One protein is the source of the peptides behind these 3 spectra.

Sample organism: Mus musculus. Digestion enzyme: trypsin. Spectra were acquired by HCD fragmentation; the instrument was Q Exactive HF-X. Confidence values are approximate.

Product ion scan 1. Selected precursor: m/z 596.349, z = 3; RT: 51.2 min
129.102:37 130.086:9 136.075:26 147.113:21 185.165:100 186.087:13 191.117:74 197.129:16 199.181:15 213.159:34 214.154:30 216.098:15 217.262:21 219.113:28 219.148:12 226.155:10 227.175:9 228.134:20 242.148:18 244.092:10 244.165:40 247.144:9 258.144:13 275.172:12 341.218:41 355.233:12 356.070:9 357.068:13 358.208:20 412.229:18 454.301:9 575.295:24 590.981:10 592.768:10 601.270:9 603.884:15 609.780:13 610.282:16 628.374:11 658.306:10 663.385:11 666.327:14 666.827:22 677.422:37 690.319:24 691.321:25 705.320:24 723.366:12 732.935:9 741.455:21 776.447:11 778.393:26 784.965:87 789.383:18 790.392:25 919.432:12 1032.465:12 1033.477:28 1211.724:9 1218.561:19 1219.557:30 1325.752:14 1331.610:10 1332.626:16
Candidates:
1. AFSQFVRPLIAAKNPK (99%)
Fragment ions:
129.102	y(1)-H2O
130.086	y(1)-NH3
147.113	y(1)
191.117	a(2)
219.113	b(2)
226.155	y(2)-H2O
244.165	y(2)
358.208	y(3)
603.884	y(11)(2+)
628.374	y(6)
677.422	y(12)(2+)
732.935	y(13)-NH3(2+)
741.455	y(7)
776.447	y(14)-NH3(2+)
784.965	y(14)(2+)
Probable second peptide in the scan: IVQLLGQNEVDYHQK/3 at m/z 595.32, with b(2) 213.159, y(2) 275.172, b(3) 341.218, y(3) 412.229, b(4) 454.301, y(4) 575.295, y(5) 690.319, y(6) 789.383

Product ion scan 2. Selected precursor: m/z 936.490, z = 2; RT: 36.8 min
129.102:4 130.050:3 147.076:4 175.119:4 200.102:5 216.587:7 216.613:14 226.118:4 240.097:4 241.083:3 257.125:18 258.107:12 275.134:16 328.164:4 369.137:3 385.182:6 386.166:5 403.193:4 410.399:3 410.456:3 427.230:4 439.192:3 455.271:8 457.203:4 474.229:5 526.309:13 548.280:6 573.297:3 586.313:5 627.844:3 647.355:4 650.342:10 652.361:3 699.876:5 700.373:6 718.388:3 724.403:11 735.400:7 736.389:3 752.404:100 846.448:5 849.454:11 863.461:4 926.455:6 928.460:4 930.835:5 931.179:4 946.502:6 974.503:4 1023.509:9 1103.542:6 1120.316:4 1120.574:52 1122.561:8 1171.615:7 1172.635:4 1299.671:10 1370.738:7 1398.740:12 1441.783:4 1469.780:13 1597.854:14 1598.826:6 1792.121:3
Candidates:
1. LANRAPEPPPQQVAQQQ (99%)
Fragment ions:
130.050	y(1)-NH3
147.076	y(1)
200.102	int. AQ
226.118	int. PQ
257.125	y(2)-H2O
258.107	y(2)-NH3
275.134	y(2)
385.182	y(3)-H2O
386.166	y(3)-NH3
403.193	y(3)
427.230	int. QQVA
455.271	b(4)
457.203	y(4)-NH3
474.229	y(4)
526.309	b(5)
548.280	int. PPPQQ
573.297	y(5)
586.313	b(11)(2+)
650.342	b(12)(2+)
699.876	b(13)(2+)
700.373	b(13)(2+) iso1
724.403	a(7)
735.400	b(14)(2+)
752.404	b(7)
849.454	b(8)
863.461	b(16)(2+)
926.455	y(8)
946.502	b(9)
1023.509	y(9)
1103.542	y(10)-NH3
1120.574	y(10)
1171.615	b(11)
1299.671	b(12)
1398.740	b(13)
1441.783	a(14)
1469.780	b(14)
1597.854	b(15)

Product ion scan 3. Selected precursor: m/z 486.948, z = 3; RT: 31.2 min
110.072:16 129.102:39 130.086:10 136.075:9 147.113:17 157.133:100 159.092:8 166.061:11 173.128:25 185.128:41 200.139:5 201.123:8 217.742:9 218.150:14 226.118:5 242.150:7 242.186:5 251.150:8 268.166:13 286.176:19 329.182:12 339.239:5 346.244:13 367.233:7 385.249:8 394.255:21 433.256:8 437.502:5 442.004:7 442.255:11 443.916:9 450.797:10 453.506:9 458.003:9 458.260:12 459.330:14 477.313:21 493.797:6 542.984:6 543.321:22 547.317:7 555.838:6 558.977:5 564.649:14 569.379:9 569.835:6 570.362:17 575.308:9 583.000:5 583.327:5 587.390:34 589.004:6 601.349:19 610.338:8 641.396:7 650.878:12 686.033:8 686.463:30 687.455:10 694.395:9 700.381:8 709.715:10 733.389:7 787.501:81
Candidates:
1. ASVEERITQVAKK (95%)
Fragment ions:
129.102	y(1)-H2O
130.086	y(1)-NH3
147.113	y(1)
329.182	int. TQV
346.244	y(3)
385.249	y(7)-H2O(2+)
394.255	y(7)(2+)
601.349	y(10)(2+)
650.878	y(11)(2+)
694.395	y(12)(2+)
787.501	y(7)

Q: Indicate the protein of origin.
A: Chromodomain-helicase-DNA-binding protein 4 (Chd4, Q6PDQ2).